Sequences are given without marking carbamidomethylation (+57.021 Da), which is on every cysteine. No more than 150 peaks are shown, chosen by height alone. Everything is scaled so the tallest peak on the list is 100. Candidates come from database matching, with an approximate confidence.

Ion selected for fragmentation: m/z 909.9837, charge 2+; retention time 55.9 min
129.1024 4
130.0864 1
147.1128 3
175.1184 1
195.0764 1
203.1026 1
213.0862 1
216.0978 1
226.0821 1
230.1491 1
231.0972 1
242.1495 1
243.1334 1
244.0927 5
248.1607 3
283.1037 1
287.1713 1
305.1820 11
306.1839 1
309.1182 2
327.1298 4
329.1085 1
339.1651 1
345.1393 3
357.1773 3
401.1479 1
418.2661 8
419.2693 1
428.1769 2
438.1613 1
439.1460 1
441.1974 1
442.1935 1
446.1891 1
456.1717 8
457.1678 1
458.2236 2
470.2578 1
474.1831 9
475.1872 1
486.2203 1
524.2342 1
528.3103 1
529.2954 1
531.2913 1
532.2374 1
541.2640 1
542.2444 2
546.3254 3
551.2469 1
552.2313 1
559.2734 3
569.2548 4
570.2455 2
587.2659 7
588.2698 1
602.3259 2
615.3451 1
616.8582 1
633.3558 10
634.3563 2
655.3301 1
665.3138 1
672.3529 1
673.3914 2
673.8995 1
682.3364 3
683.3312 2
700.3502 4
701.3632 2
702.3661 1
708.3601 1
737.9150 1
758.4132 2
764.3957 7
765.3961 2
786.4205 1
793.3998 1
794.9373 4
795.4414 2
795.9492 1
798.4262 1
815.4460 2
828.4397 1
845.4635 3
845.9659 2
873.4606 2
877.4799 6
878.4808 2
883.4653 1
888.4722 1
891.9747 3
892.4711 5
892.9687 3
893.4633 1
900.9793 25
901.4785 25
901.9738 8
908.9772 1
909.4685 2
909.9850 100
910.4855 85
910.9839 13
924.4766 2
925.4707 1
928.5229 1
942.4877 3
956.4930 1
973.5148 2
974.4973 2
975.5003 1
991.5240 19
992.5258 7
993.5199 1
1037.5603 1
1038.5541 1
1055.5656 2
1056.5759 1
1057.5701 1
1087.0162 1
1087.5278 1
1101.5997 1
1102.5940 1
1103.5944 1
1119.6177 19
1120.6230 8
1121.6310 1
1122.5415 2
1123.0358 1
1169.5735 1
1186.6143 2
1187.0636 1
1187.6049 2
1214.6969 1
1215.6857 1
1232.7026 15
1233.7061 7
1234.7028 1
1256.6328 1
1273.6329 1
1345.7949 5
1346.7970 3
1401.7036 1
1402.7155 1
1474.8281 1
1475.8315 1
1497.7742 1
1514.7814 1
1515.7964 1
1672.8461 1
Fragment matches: 909.99 (precursor^2+), 910.49 (precursor^2+ M+1), 901.48 (precursor-18^2+ M+1), 900.98 (precursor-18^2+), 1119.62 (y(10)), 991.52 (y(9)), 1232.70 (y(11)), 910.98 (precursor^2+ M+2), 305.18 (y(3)), 633.36 (y(6)), 1120.62 (y(10) M+1), 901.97 (precursor-18^2+ M+2), 418.27 (y(4)), 1233.71 (y(11) M+1), 764.40 (y(7)), 992.53 (y(9) M+1), 877.48 (y(8)), 129.10 (y(1)-18), 248.16 (y(2)), 147.11 (y(1)), 942.49 (b(9)), 546.33 (y(5)), 1186.61 (b(11)), 570.25 (b(6)-17), 878.48 (y(8) M+1), 974.50 (y(9)-17), 924.48 (b(9)-18), 683.33 (b(7)-17), 758.41 (y(14)-17^2+), 973.51 (y(9)-18), 634.36 (y(6) M+1), 701.36 (b(13)^2+), 765.40 (y(7) M+1), 216.10 (b(2)), 1102.59 (y(10)-17), 1514.78 (b(14)), 1101.60 (y(10)-18), 130.09 (y(1)-17), 1401.70 (b(13)), 1215.69 (y(11)-17), 1234.70 (y(11) M+2), 230.15 (y(2)-18), 1515.80 (b(14) M+1), 287.17 (y(3)-18), 1214.70 (y(11)-18), 242.15 (QI internal), 419.27 (y(4) M+1), 975.50 (y(9)-17 M+1), 1402.72 (b(13) M+1), 306.18 (y(3) M+1), 786.42 (b(15)^2+), 616.86 (y(11)^2+), 529.30 (y(5)-17), 1256.63 (b(12)-17), 1038.55 (b(10)-17), 615.35 (y(6)-18), 528.31 (y(5)-18), 1497.77 (b(14)-17), 1103.59 (y(10)-17 M+1), 1037.56 (b(10)-18), 1672.85 (b(16)), 1121.63 (y(10) M+2), 442.19 (b(5)-17)
Best hit: SQATAQIKNLMSQLGTK
ID confidence: high, 90%
Modifications: none | Molecular formula: C76H135N23O26S | Calculated monoisotopic mass: 1817.9669 Da | Precursor mass error: -7.7 ppm | Share of listed intensity explained: 74% | Stretches of unproven order: S1-Q2, A3-Q6

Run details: Sample: Homo sapiens. Fragmented using HCD.